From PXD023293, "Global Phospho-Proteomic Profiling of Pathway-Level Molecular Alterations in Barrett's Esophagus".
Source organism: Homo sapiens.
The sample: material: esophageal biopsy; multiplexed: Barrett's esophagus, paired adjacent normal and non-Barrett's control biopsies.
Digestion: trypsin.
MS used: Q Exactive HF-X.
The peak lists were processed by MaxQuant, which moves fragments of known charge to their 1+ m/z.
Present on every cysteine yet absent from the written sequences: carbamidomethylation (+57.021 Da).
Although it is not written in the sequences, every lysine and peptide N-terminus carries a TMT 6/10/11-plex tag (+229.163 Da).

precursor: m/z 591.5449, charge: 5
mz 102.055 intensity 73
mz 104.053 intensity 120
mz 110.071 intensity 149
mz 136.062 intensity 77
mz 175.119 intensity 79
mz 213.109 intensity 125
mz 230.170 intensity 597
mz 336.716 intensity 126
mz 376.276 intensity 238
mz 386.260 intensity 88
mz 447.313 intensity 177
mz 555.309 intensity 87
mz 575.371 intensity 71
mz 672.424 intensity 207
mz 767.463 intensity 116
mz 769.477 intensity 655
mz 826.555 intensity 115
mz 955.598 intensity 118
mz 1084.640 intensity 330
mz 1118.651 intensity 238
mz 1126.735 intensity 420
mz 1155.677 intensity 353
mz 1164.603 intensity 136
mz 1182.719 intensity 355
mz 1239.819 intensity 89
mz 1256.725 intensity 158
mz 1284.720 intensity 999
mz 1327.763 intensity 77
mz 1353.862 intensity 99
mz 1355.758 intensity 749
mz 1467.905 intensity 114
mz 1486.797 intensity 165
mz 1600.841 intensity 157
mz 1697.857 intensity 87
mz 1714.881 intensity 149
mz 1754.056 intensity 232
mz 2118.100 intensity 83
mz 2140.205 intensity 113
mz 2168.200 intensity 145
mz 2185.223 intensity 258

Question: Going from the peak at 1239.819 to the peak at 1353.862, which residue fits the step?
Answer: Subtraction gives 114.043, which matches the residue mass of asparagine (N) (114.043).

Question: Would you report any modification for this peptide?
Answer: No modifications to list.

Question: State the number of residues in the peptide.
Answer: The peptide has 19 residues.

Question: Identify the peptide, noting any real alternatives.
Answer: AAPKEEAEAMNNLKPPQAK (0.99)

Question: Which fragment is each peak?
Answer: imm E (102.055), imm M (104.053), cleaved tag (230.170), y4^2 (336.716), y1 (376.276), y2 (447.313), y3 (575.371), y4 (672.424), y5 (769.477), b4 (826.555), b5 (955.598), b6 (1084.640), y6 (1126.735), b7 (1155.677), y7 (1239.819), a8 (1256.725), b8 (1284.720), a9 (1327.763), y8 (1353.862), b9 (1355.758), y9 (1467.905), b10 (1486.797), b11 (1600.841), b12-NH3 (1697.857), b12 (1714.881), b14-NH3 (2168.200), b14 (2185.223)

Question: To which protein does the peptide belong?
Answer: Ashwin (C2orf49, Q9BVC5), residues 205 to 223.

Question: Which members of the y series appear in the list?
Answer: y1, y2, y3, y4, y5, y6, y7, y8 and y9.